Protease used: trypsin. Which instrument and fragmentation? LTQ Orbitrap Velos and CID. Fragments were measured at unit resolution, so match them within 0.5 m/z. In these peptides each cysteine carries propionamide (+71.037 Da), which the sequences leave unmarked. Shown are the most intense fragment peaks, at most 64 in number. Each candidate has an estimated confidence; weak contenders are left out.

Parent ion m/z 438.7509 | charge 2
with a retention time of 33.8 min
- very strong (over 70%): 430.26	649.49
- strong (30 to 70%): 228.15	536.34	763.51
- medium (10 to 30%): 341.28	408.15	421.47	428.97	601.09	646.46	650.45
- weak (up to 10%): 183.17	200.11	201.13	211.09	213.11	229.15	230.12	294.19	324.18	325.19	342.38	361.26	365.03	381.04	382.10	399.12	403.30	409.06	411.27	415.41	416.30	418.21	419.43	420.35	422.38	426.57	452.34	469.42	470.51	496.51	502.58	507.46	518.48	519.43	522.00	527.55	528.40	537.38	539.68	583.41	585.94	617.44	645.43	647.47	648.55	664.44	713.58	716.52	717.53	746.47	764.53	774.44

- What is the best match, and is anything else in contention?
  INLQNFK
How sure: 99%

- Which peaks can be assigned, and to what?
  294.19 (y_2 +FK) | 408.15 (y_3 +N) | 536.34 (y_4 +Q) | 649.49 (y_5 +L) | 763.51 (y_6 +N) | 228.15 (b_2 +IN) | 341.28 (b_3 +L) | 469.42 (b_4 +Q) | 583.41 (b_5 +N) | 746.47 (y_6-NH3) | 211.09 (b_2-NH3) | 324.18 (b_3-NH3) | 452.34 (b_4-NH3) | 200.11 (a_2) | 409.06 (y_3 iso1) | 537.38 (y_4 iso1) | 650.45 (y_5 iso1) | 764.53 (y_6 iso1)